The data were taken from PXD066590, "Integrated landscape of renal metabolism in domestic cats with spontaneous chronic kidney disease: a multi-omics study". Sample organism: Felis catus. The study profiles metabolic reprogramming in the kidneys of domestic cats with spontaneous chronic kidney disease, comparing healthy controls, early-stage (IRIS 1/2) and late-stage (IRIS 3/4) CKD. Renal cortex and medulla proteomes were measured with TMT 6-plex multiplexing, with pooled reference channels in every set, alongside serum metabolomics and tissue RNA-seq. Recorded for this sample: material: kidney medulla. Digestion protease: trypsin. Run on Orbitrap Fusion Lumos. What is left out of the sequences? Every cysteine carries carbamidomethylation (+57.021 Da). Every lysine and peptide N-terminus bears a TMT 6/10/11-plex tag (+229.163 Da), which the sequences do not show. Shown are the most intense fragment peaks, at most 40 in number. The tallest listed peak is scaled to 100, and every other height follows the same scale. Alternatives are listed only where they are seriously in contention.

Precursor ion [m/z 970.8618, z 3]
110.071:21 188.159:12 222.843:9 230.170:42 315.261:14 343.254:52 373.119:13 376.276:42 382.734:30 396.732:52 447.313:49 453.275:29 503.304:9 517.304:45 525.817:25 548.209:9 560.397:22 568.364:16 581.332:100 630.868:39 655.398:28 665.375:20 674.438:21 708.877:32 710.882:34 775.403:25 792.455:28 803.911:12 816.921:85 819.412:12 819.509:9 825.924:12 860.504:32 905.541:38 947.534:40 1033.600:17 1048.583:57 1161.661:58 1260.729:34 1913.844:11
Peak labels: 376.28 y1 +K, 447.31 y2 +A, 560.40 y3 +L, 674.44 y4 +N, 860.50 y6 +GE, 947.53 y7 +S, 1048.58 y8 +T, 343.25 b1 +I, 568.36 b3 +PQ, 655.40 b4 +S, 792.46 b5 +H, 396.73 b5^2, 905.54 b6 +I, 453.28 b6^2, 1033.60 b7 +Q, 517.30 b7^2, 1161.66 b8 +Q, 581.33 b8^2, 1260.73 b9 +V, 630.87 b9^2, 710.88 b10^2 +C, 775.40 b11^2 +E, 825.92 b12^2 +T, 816.92 b12-H2O^2, 315.26 a1, 110.07 H immonium, 230.17 intact tag
Best candidate: IPQSHIQQVCETVLTSGENLAK
Assignment confidence: 98%
Modified residues: only the fixed ones
Molecular formula: C120[13C]8H214N32[15N]2O40S
Calculated mass: 2909.5686 Da
Intensity explained: 83%
Cleavages seen: 18 of 21
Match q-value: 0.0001
Protein: Glutathione S-transferase LANCL1 (LANCL1, A0ABI7Z5W9)
Species: Felis catus
Order not shown by the fragments: P2-Q3, V13-L14, G17-E18